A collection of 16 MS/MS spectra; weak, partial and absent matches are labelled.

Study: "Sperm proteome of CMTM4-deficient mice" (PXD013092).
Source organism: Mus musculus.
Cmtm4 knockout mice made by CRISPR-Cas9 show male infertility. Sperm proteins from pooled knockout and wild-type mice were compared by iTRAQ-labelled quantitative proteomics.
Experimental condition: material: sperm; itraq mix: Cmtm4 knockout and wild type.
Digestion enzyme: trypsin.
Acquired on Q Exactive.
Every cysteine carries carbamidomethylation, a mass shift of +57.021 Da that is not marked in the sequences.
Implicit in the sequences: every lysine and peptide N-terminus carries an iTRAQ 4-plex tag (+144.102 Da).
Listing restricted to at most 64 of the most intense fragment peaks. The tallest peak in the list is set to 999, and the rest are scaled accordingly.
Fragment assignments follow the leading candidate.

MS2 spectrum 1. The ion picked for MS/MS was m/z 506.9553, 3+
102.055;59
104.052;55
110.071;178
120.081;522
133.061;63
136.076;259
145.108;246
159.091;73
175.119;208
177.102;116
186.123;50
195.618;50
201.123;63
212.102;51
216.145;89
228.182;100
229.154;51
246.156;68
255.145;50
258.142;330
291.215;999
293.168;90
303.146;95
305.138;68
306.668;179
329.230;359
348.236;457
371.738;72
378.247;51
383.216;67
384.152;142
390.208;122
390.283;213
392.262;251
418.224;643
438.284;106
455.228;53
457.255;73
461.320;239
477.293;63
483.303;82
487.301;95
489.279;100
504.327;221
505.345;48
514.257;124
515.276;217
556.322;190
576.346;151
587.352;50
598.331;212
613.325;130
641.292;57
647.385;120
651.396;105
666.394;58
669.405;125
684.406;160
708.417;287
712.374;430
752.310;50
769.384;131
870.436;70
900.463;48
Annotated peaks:
291.215  y1 +K
390.283  y2 +V
504.327  y3 +N
651.396  y4 +F
708.417  y5 +G
216.145  b1 +A
329.230  b2 +L
483.303  b4 +PG
598.331  b5 +D
712.374  b6 +N
487.301  y3-NH3
384.152  int(PGDN)
120.081  imm(F)
145.108  intact tag
Ranked matches:
1. ALPGDNVGFNVK - high
Residues the ladder does not order: P3-G4

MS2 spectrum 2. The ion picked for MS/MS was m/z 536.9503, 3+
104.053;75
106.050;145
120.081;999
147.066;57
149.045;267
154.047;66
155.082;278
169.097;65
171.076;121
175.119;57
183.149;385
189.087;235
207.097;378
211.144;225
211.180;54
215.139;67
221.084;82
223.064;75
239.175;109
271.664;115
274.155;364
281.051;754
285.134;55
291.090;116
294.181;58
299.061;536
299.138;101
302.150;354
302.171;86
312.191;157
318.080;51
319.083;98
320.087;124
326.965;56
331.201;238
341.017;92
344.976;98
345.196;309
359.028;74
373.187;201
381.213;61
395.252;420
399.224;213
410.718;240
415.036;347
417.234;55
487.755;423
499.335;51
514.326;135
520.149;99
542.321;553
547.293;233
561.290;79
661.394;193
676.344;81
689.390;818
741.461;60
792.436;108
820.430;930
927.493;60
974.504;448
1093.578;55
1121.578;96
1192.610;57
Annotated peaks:
106.050  y1 +S
207.097  y2 +T
417.234  y4 +PL
395.252  b2 +LH
542.321  b3 +F
271.664  b3++
689.390  b4 +F
345.196  b4++
820.430  b5 +M
410.718  b5++
974.504  b7 +PG
487.755  b7++
1121.578  b8 +F
561.290  b8++
1192.610  b9 +A
189.087  y2-H2O
302.171  y3-H2O
399.224  y4-H2O
514.326  a3
661.394  a4
792.436  a5
1093.578  a8
155.082  int(PG)
169.097  int(AP)
183.149  int(PL-CO)
211.144  int(PL)
215.139  int(LT)
285.134  int(HF)
294.181  int(PLT-H2O)
302.150  int(PGF)
312.191  int(PLT)
373.187  int(PGFA)
104.053  imm(M)
120.081  imm(F)
Ranked matches:
1. LHFFMPGFAPLTS - high
Residues the ladder does not order: L1-H2, P6-G7, P10-L11

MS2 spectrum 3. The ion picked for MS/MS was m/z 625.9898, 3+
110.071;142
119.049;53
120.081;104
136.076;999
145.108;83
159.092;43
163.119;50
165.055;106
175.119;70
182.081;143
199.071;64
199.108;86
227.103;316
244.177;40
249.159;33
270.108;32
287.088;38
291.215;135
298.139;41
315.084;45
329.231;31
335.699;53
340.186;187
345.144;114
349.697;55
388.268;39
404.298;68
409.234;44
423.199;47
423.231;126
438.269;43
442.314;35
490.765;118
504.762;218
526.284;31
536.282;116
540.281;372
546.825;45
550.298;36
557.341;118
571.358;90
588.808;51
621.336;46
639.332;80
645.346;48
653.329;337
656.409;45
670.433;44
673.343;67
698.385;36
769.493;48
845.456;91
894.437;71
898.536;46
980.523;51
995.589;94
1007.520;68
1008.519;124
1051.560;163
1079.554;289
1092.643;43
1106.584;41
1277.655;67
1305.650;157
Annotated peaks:
182.081  y1 +Y
345.144  y2 +Y
438.269  b2 +RH
698.385  b4 +PY
349.697  b4++
845.456  b5 +F
423.231  b5++
1008.519  b6 +Y
504.762  b6++
1079.554  b7 +A
540.281  b7++
588.808  b8++ +P
1305.650  b9 +E
653.329  b9++
980.523  a6
1051.560  a7
1277.655  a9
199.108  int(PE-CO)
227.103  int(PE)
298.139  int(APE)
340.186  int(PEL)
110.071  imm(H)
120.081  imm(F)
136.076  imm(Y)
145.108  intact tag
Ranked matches:
1. RHPYFYAPELLYY - high
Residues the ladder does not order: R1-H2, P3-Y4

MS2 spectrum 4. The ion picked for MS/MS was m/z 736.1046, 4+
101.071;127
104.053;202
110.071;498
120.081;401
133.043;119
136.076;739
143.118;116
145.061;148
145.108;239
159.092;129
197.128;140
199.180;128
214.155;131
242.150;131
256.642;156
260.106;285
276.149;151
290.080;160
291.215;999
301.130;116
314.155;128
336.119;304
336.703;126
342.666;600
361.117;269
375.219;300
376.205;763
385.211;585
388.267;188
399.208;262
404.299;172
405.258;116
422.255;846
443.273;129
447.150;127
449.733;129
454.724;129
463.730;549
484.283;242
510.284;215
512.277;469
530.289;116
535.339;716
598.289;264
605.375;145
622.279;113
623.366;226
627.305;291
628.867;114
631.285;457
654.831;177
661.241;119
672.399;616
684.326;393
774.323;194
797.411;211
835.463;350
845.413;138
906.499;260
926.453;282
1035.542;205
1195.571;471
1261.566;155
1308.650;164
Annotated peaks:
291.215  y1 +K
422.255  y2 +M
535.339  y3 +L
672.399  y4 +H
336.703  y4++
835.463  y5 +Y
906.499  y6 +A
1035.542  y7 +E
1195.571  y8 +C
598.289  y8++
1308.650  y9 +I
654.831  y9++
276.149  b1 +M
375.219  b2 +V
512.277  b3 +H
256.642  b3++
627.305  b4 +N(deam)
314.155  b4++
684.326  b5 +G
342.666  b5++
797.411  b6 +I
399.208  b6++
926.453  b7 +E
463.730  b7++
1261.566  b10 +YGD
631.285  b10++
454.724  b7-H2O++
622.279  b10-H2O++
484.283  a3
214.155  int(QL-CO)
242.150  int(QL)
260.106  int(MQ)
290.080  int(CE)
301.130  int(YH)
336.119  int(YGD)
361.117  int(CEA)
101.071  imm(Q)
104.053  imm(M)
110.071  imm(H)
133.043  imm(C(cam))
136.076  imm(Y)
145.108  intact tag
Ranked matches:
1. MVHN(deam)GIEYGDMQLICEAYHLMK - high
Residues the ladder does not order: Y8-D10, M11-L13

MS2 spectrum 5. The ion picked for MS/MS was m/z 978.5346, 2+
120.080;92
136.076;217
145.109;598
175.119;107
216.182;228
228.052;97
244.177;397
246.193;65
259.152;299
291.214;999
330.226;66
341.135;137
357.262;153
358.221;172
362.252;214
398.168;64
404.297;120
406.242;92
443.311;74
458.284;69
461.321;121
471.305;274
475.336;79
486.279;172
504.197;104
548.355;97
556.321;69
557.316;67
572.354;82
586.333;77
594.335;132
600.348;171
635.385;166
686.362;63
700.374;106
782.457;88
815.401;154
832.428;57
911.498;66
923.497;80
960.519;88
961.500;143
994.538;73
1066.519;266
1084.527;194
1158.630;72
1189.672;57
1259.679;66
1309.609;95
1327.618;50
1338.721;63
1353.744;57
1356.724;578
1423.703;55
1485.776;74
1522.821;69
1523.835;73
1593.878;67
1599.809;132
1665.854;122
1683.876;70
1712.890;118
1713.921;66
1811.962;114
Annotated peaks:
291.214  y1 +K
832.428  y6
1158.630  y10
1259.679  y11 +T
1356.724  y12 +P
1485.776  y13 +E
1599.809  y14 +N
1712.890  y15 +I
244.177  b1 +V
357.262  b2 +I
471.305  b3 +N
600.348  b4 +E
1665.854  b15
815.401  y6-NH3
1338.721  y12-H2O
923.497  b8-NH3
994.538  b9-NH3
216.182  a1
443.311  a3
572.354  a4
136.076  imm(Y)
145.109  intact tag
Ranked matches:
1. VINEPTAAALAYGLDK with a sodium ion in place of a proton (+21.982 Da); the site is not settled - fairly high

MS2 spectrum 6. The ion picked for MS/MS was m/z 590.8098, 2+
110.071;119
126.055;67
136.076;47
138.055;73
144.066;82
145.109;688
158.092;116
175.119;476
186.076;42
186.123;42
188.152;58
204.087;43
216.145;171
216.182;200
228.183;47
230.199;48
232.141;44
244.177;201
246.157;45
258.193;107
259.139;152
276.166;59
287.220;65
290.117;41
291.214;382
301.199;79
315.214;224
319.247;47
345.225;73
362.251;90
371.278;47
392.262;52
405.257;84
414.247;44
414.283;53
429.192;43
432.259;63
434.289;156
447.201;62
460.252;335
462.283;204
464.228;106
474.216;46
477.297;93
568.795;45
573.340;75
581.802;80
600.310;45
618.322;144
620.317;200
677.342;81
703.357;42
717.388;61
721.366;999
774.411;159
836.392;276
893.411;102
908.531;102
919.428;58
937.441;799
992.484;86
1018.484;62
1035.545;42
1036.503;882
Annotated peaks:
175.119  y1 +R
276.166  y2 +T
464.228  y4 +GM
620.317  y6 +GV
721.366  y7 +T
836.392  y8 +D
937.441  y9 +T
244.177  b1 +V
345.225  b2 +T
460.252  b3 +D
618.322  b5 +TG
717.388  b6 +V
774.411  b7 +G
158.092  y1-NH3
259.139  y2-NH3
447.201  y4-NH3
703.357  y7-H2O
919.428  y9-H2O
600.310  b5-H2O
216.182  a1
432.259  a3
581.802  precursor-H2O++
290.117  int(GMT)
145.109  intact tag
Ranked matches:
1. VTDTGVGMTR - high
Residues the ladder does not order: none

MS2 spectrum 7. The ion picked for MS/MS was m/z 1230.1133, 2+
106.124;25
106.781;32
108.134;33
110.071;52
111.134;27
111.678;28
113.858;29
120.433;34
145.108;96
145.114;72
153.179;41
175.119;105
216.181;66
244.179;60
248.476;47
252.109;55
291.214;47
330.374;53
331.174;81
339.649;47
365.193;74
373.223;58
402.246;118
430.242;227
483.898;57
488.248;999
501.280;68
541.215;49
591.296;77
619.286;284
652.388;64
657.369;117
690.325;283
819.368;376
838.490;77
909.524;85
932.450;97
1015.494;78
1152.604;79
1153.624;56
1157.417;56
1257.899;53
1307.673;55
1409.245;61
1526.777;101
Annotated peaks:
175.119  y1 +R
402.246  y3 +NL
652.388  y5 +LH
838.490  y7 +SV
909.524  y8 +A
1152.604  y10 +NE
1526.777  y13 +TCL
244.179  b1 +V
373.223  b2 +E
488.248  b3 +D
619.286  b4 +M
690.325  b5 +A
819.368  b6 +E
932.450  b7 +L
1015.494  b8-H2O
216.181  a1
591.296  a4
252.109  int(HN)
365.193  int(LHN)
110.071  imm(H)
145.108  intact tag
Ranked matches:
1. VEDMAELTCLNEASVLHNLR at M+1 - high
Residues the ladder does not order: T8-L10, N11-E12, S14-V15, L16-H17, N18-L19

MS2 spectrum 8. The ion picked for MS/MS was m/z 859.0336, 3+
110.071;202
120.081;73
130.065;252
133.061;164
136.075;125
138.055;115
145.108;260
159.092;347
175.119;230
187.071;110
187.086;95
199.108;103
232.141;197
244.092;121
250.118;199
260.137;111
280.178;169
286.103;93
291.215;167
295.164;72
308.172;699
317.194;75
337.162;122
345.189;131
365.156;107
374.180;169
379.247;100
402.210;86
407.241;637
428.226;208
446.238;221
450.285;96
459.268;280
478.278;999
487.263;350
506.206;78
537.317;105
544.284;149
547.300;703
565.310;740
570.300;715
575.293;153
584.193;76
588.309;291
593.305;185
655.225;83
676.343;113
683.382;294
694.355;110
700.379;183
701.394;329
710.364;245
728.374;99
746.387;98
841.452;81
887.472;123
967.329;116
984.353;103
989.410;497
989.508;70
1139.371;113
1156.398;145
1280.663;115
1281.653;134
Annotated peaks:
133.061  y1 +N
584.193  y6
655.225  y7 +A
984.353  y10 +EAE
1156.398  y12 +GD
260.137  b1 +D
374.180  b2 +N
487.263  b3 +L
588.309  b4 +T
701.394  b5 +L
887.472  b6 +W
244.092  y2-H2O
967.329  y10-NH3
1139.371  y12-NH3
570.300  b4-H2O
683.382  b5-H2O
232.141  a1
459.268  a3
159.092  imm(W)
145.108  intact tag
Ranked matches:
1. DNLTLWTSDTQGDEAEAGEGGEN with a sodium ion in place of a proton (+21.982 Da) (unlocalised) - fairly high

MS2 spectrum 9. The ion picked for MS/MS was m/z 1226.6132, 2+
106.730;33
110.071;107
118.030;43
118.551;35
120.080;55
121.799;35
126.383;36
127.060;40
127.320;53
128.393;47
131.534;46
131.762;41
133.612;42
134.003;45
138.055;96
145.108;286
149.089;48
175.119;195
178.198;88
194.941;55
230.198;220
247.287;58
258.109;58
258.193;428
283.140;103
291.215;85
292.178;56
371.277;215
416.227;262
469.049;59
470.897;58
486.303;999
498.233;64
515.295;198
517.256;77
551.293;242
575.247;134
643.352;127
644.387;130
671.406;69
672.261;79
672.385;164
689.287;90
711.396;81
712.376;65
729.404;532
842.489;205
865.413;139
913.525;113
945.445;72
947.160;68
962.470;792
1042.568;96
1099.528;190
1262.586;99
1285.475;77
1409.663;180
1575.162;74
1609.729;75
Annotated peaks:
175.119  y1 +R
551.293  y4 +YNV
865.413  y7 +GQE
962.470  y8 +P
1099.528  y9 +H
1262.586  y10 +Y
1409.663  y11 +F
1609.729  y13 +AE
258.193  b1 +L
371.277  b2 +I
486.303  b3 +D
672.385  b4 +W
729.404  b5 +G
842.489  b6 +L
913.525  b7 +A
1042.568  b8 +E
945.445  y8-NH3
711.396  b5-H2O
230.198  a1
644.387  a4
258.109  int(QE)
283.140  int(PGQ)
575.247  int(PGQEY)
689.287  int(PGQEYN)
110.071  imm(H)
120.080  imm(F)
145.108  intact tag
Ranked matches:
1. LIDWGLAEFYHPGQEYNVR at M+1 - high
Residues the ladder does not order: G13-E15, Y16-V18

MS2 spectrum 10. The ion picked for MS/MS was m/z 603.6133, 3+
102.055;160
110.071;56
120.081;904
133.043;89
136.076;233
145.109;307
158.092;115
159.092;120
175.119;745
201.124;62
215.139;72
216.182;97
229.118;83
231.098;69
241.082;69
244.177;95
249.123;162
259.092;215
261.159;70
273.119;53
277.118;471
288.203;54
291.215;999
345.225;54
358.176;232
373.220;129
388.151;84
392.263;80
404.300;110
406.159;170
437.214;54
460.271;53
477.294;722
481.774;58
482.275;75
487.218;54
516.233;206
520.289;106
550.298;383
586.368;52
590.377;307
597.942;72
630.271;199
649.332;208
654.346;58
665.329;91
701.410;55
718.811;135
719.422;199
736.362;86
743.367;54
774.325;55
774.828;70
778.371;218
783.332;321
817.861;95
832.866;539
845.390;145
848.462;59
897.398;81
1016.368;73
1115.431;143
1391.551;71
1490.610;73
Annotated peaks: none made
Ranked matches: no confident match

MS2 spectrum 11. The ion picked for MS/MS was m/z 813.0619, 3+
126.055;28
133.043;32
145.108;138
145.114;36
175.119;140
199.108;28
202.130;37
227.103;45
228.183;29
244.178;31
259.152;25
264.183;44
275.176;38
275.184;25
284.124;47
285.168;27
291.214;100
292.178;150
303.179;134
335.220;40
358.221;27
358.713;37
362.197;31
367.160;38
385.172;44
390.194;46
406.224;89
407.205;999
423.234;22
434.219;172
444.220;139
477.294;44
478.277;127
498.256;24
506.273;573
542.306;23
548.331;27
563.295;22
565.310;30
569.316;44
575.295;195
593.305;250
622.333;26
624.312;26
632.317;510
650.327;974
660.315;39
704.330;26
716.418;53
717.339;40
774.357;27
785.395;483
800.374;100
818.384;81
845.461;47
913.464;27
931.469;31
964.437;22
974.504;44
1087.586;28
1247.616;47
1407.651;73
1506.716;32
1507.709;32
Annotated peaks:
175.119  y1 +R
444.220  y4 +PGD
716.418  y5 +K
358.713  y5++
845.461  y6 +E
423.234  y6++
974.504  y7 +E
1087.586  y8 +L
1247.616  y9 +C
624.312  y9++
1407.651  y10 +C
704.330  y10++
1506.716  y11 +V
202.130  b1 +G
303.179  b2 +T
434.219  b3 +M
660.315  b5 +PE
717.339  b6 +G
818.384  b7 +T
931.469  b8 +I
285.168  b2-H2O
800.374  b7-H2O
913.464  b8-H2O
275.184  a2
406.224  a3
632.317  a5
284.124  int(PEG)
385.172  int(PEGT)
498.256  int(PEGTI)
542.306  int(KPGD)
133.043  imm(C(cam))
145.108  intact tag
1507.709  y11 M+1
Ranked matches:
1. GTMPEGTIVCCLEEKPGDR - high
Residues the ladder does not order: P4-E5, P16-D18

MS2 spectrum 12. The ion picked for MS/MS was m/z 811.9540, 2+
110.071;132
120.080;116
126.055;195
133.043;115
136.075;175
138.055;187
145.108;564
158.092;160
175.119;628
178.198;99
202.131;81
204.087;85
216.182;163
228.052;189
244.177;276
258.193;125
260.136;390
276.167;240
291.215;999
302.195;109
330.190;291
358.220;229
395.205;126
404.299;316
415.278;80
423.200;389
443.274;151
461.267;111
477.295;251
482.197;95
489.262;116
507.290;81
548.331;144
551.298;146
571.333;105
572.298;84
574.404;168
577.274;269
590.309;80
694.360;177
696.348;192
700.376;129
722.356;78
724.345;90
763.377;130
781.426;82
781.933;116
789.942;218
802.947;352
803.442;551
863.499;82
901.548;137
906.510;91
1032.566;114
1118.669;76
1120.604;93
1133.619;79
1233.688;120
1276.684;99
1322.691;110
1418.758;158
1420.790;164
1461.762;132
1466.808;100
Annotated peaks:
175.119  y1 +R
276.167  y2 +T
901.548  y9
202.131  b1 +G
330.190  b2 +Q
443.274  b3 +I
571.333  b4 +Q
722.356  b5 +E(na)
158.092  y1-NH3
1276.684  y12-NH3
302.195  a2
415.278  a3
694.360  a5
802.947  precursor-H2O++
803.442  precursor-NH3++
145.108  intact tag
Ranked matches:
1. GQIQEIVLVGGSTR with a sodium ion in place of a proton (+21.982 Da) (unlocalised) - fairly high

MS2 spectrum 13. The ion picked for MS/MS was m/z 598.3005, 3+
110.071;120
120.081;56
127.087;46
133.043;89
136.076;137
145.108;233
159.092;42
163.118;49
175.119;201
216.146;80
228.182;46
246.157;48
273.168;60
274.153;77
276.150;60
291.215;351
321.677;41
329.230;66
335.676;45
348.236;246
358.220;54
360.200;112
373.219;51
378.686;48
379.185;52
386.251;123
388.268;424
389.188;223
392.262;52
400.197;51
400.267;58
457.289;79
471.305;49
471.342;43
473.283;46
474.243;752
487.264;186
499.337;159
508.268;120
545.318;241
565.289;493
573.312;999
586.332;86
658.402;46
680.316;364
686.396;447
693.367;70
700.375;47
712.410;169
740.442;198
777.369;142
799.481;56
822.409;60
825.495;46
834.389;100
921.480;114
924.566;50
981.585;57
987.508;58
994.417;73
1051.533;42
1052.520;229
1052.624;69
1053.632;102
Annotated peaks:
291.215  y1 +K
348.236  y2 +G
508.268  y3 +C
565.289  y4 +G
680.316  y5 +N(deam)
777.369  y6 +P
389.188  y6++
834.389  y7 +G
994.417  y8 +C
360.200  b3 +SGA
474.243  b4 +N
573.312  b5 +V
686.396  b6 +L
799.481  b7 +I
545.318  a5
658.402  a6
133.043  imm(C(cam))
145.108  intact tag
Ranked matches:
1. SGANVLICGPN(deam)GCGK - high
Residues the ladder does not order: S1-A3

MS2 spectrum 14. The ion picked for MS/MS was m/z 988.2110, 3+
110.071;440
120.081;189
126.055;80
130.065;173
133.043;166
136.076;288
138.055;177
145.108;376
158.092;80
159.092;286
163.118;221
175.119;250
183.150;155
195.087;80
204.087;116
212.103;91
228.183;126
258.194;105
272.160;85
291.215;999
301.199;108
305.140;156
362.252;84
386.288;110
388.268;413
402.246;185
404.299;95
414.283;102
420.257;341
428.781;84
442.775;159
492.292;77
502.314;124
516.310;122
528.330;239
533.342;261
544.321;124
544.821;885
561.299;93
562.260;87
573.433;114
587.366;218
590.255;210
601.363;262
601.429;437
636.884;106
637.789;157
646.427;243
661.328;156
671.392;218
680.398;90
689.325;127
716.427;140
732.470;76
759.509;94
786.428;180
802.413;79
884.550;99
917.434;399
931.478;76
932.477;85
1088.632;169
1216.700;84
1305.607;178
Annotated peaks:
291.215  y1 +K
420.257  y2 +E
533.342  y3 +I
646.427  y4 +L
759.509  y5 +L
1216.700  y12
601.429  b3 +ALK
884.550  b6 +PGE
442.775  b6++
516.310  b7++ +F
1088.632  b8 +G
544.821  b8++
601.363  b9++ +L
636.884  b10++ +A
680.398  b11++ +S
402.246  y2-H2O
671.392  b11-H2O++
573.433  a3
272.160  int(LAS)
386.288  int(LK)
120.081  imm(F)
133.043  imm(C(cam))
145.108  intact tag
Ranked matches:
1. ALKPGEFGLASICNGGGGASALLIEK - fairly high
Residues the ladder does not order: A1-K3, P4-E6, I12-N14, G15-A21

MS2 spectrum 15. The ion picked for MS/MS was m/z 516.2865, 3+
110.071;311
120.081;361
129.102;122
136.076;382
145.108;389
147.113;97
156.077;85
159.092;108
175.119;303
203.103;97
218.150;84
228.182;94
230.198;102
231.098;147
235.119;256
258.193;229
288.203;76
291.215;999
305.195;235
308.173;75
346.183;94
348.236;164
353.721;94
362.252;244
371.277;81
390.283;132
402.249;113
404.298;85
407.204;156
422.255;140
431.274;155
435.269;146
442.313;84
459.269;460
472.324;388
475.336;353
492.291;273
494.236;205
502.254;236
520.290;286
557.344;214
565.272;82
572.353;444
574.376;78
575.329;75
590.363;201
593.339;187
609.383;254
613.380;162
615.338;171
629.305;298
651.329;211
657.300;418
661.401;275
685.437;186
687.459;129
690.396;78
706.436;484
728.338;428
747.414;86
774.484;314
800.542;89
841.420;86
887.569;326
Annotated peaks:
175.119  y1 +R
288.203  y2 +L
472.324  y4 +AI
609.383  y5 +H
305.195  y5++
706.436  y6 +P
353.721  y6++
308.173  b1 +Y
494.236  b3 +EG
657.300  b4 +Y
728.338  b5 +A
841.420  b6 +L
629.305  a4
435.269  int(HAIL)
110.071  imm(H)
136.076  imm(Y)
145.108  intact tag
Ranked matches:
1. YEGYALPHAILR - high
Residues the ladder does not order: E2-G3, A9-I10

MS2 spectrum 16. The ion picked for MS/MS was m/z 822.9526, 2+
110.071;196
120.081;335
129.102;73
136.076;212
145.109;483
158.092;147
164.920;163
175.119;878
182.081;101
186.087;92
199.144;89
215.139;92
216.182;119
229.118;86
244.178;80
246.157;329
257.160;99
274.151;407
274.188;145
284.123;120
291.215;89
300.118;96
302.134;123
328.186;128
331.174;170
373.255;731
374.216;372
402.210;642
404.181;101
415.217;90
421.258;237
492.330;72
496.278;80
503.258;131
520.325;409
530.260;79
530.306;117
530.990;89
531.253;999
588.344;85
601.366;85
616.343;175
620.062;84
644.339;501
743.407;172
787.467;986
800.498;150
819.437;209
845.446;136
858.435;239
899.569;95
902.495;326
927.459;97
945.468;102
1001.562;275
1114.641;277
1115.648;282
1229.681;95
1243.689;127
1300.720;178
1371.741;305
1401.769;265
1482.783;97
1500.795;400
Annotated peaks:
175.119  y1 +R
274.188  y2 +V
373.255  y3 +V
601.366  y5 +LD
787.467  y7 +SV
902.495  y8 +D
1001.562  y9 +V
1114.641  y10 +L
1243.689  y11 +E
1371.741  y13 +GA
274.151  b1 +E
331.174  b2 +G
402.210  b3 +A
531.253  b4 +E
644.339  b5 +L
743.407  b6 +V
858.435  b7 +D
945.468  b8 +S
158.092  y1-NH3
257.160  y2-NH3
927.459  b8-H2O
246.157  a1
374.216  a3
503.258  a4
616.343  a5
199.144  int(VV)
229.118  int(LD)
284.123  int(VDS-H2O)
302.134  int(VDS)
328.186  int(LVD)
415.217  int(LVDS)
145.109  intact tag
1115.648  y10 M+1
Ranked matches:
1. EGAELVDSVLDVVR - high
Residues the ladder does not order: L10-D11